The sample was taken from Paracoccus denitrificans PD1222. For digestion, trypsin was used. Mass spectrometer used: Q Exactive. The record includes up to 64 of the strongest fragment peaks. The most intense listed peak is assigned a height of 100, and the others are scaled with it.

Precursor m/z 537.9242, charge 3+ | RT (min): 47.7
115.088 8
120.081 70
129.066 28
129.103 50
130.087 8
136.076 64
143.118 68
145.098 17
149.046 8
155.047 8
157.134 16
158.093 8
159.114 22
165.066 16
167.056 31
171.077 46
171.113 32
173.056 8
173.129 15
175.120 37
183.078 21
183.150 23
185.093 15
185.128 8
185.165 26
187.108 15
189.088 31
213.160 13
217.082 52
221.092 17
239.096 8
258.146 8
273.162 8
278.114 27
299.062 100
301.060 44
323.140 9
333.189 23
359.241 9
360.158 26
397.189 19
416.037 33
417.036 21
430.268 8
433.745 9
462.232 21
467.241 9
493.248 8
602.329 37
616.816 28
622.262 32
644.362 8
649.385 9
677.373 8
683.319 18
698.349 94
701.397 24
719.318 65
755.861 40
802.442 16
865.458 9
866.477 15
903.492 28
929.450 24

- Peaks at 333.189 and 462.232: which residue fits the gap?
  Observed difference: 129.043. Matching residue: glutamate (E). Residue mass: 129.043.

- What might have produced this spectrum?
  TDYFRPIPC[Carbamidomethyl]ETGR - 0.99

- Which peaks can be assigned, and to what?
  698.349 y11++
120.081 immonium F
719.318 y6
136.076 immonium Y
217.082 b2
755.861 y12++
175.120 y1
622.262 y5
189.088 a2
616.816 y10++
360.158 y6++
929.450 y8
333.189 y3
462.232 y4
683.319 b5
467.241 internal YFR
158.093 y1-NH3
Looks chimeric with: GITTVQDALR/2 at m/z 537.30, with b2 171.113, y3 359.241, y5 602.329, y6 701.397, y7 802.442, y8 903.492